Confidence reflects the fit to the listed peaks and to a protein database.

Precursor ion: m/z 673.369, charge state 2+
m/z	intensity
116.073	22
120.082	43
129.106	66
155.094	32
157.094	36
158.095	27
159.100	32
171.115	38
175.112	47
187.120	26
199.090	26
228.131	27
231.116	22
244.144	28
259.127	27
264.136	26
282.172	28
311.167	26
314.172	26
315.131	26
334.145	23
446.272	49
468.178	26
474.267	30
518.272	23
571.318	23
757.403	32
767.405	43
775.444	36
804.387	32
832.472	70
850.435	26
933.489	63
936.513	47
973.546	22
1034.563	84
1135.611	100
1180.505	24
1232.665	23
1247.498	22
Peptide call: IPTTTGLSEASLR - 99%
Mods: none
Calculated mass: 1344.7249 Da
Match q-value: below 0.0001
From protein: Uncharacterized protein (Cgl2064, Q8NNW6)
Residues: 541-553
Precursor neutral mass: 1344.723 Da
Peak identities: 158.10 y1-NH3 | 446.27 y4 | 571.32 b6 | 775.44 y7 | 832.47 y8 | 1034.56 y10 | 1135.61 y11 | 1232.67 y12

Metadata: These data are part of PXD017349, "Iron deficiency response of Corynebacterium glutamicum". The sample analysed here came from Corynebacterium glutamicum ATCC 13032. Sample conditions: strain: ATCC 13032; genotype: wild type; material: cells; medium: glucose minimal medium; time: late exponential phase; treatment: regular iron; dose: 36 µM iron. The proteins had been digested by trypsin. MS instrument: TripleTOF 6600.